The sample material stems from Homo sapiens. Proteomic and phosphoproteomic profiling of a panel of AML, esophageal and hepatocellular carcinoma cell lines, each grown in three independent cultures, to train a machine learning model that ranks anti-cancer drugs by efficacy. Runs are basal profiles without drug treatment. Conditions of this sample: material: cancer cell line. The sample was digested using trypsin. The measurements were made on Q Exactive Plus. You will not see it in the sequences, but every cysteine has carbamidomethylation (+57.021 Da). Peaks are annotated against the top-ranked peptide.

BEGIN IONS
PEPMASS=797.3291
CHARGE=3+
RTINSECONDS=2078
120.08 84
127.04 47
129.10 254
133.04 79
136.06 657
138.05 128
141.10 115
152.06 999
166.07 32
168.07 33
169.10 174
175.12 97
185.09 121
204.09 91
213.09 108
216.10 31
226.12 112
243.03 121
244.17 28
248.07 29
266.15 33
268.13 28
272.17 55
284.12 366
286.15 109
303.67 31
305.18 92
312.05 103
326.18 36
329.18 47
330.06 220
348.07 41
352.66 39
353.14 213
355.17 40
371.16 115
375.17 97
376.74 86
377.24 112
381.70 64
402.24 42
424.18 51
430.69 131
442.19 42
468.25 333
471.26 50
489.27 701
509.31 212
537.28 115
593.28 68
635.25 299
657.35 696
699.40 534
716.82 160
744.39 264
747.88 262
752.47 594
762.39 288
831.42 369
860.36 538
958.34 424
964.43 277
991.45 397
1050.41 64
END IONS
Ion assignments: 305.18 y3 +TGK, 489.27 y5 +PS, 657.35 y7 +PA, 329.18 y7^2, 744.39 y8 +S, 831.42 y9 +S, 991.45 y10 +C, 716.82 y15^2, 286.15 b2 +RE, 958.34 b7, 129.10 y1-H2O, 471.26 y5-H2O, 355.17 b3-H3PO4, 468.25 b4-H3PO4, 635.25 b5-H3PO4, 860.36 b7-H3PO4, 430.69 b7-H3PO4^2, 266.15 int. PAP, 284.12 int. PAD, 371.16 int. PADS, 442.19 int. PADSA, 133.04 Imm-C(cam)
Interpretation: RES[+79.9663]IS[+79.9663]PQPADSACSSPAPSTGK (prob. 99%)
Formula: C90H150N28O42P2S | Share of listed intensity explained: 45% | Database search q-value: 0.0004 | Protein: Sentrin-specific protease 6 (SENP6, Q9GZR1) | Species: Homo sapiens | Order taken from the database: R1-E2, S3-Q7, P8-A12, P16-A17, P18-S19, T20-K22